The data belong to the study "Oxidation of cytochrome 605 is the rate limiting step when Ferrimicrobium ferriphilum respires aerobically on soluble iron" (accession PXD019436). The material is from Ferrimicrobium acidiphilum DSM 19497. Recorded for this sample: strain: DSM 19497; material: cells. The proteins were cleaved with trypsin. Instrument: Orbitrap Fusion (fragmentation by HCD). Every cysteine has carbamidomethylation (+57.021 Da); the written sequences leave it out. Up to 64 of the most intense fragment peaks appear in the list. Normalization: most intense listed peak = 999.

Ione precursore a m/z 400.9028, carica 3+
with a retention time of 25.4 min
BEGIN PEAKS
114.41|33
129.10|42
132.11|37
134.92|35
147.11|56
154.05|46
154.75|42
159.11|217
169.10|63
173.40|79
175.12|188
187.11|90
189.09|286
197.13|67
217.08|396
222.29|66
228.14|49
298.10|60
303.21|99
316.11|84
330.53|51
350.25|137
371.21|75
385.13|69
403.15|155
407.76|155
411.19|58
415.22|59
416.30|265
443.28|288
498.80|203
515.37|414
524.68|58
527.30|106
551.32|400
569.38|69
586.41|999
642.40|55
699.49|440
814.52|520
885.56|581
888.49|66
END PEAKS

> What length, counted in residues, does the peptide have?
It has 11 residues.

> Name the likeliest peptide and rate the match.
VSEADIAVLKR - confident

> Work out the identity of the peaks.
a2	159.11
b2-H2O	169.10
y1	175.12
b2	187.11
int(SE-CO)	189.09
int(SE)	217.08
int(EAD-H2O)	298.10
y2	303.21
int(EAD)	316.11
y6++	350.25
int(SEAD)	403.15
y7++	407.76
y3	416.30
y8++	443.28
y9-H2O++	498.80
y4	515.37
y10++	551.32
y5-NH3	569.38
y5	586.41
y6	699.49
y7	814.52
y8	885.56

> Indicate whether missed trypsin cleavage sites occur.
Cleavage did not occur after K10; the total is 1.

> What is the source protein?
Catalase-peroxidase (katG, A0A0D8FQQ1), residues 443 to 453.